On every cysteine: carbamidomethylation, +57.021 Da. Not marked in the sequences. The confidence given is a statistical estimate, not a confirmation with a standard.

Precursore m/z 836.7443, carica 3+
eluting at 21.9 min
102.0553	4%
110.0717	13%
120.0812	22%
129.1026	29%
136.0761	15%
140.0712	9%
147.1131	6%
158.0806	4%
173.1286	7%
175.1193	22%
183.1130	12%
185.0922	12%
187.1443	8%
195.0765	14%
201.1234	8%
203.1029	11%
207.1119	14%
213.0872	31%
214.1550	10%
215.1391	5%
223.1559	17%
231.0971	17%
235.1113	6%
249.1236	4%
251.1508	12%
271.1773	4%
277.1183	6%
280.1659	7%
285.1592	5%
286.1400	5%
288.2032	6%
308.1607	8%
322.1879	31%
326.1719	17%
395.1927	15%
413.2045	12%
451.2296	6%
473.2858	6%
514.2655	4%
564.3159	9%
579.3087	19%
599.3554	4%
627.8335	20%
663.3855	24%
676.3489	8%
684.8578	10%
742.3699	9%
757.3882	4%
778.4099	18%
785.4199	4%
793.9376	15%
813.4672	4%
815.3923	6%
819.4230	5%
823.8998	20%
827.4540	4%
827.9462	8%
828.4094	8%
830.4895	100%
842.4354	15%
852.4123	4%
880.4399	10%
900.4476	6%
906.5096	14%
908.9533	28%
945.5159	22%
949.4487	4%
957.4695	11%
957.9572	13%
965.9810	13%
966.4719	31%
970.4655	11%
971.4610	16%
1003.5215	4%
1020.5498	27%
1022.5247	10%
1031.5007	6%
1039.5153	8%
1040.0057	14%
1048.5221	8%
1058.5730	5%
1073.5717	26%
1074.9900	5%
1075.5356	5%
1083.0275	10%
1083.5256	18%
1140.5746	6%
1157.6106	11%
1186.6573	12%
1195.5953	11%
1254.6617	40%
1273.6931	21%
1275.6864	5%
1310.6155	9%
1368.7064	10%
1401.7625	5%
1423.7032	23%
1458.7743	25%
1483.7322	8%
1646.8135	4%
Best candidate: ETLSFNGLYDNPHNKDVLEFR (0.99)
Mods: none | Molecular formula: C112H166N30O36 | Mass error: +1.2 ppm | Intensity explained: 49% | Backbone bonds with an ion: 19 of 20 | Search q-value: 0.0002 | Protein's organism: Vibrio cholerae | Precursor neutral mass: 2507.211 Da
Identified fragments:
- 102.0553: a1
- 110.0717: Imm-H
- 120.0812: Imm-F
- 136.0761: Imm-Y
- 173.1286: LS-CO internal
- 175.1193: y1
- 183.1130: LS-H2O internal
- 187.1443: TL-CO internal
- 201.1234: LS internal
- 203.1029: a2
- 213.0872: b2-H2O
- 215.1391: TL internal
- 231.0971: b2
- 249.1236: EF-CO internal
- 277.1183: EF internal
- 322.1879: y2
- 326.1719: b3-H2O
- 413.2045: b4-H2O
- 451.2296: y3
- 564.3159: y4
- 579.3087: y9^2
- 627.8335: y10^2
- 663.3855: y5
- 676.3489: y11-NH3^2
- 684.8578: y11^2
- 742.3699: y12^2
- 778.4099: y6
- 815.3923: y13-NH3^2
- 823.8998: y13^2
- 880.4399: y14^2
- 900.4476: y15-NH3^2
- 906.5096: y7
- 908.9533: y15^2
- 957.4695: y16-NH3^2
- 965.9810: y16^2
- 1003.5215: y8-NH3
- 1020.5498: y8
- 1039.5153: y17^2
- 1083.0275: y18^2
- 1083.5256: y18^2 13C
- 1140.5746: y9-NH3
- 1157.6106: y9
- 1254.6617: y10
- 1368.7064: y11
- 1483.7322: y12
- 1646.8135: y13

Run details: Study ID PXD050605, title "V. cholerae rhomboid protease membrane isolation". The specimen is from Vibrio cholerae O1 biovar El Tor str. N16961. The sample: strain: N16961; material: membrane fraction; fraction: gel band 10. Cleaved with trypsin. Mass spectrometer used: Orbitrap Fusion Lumos.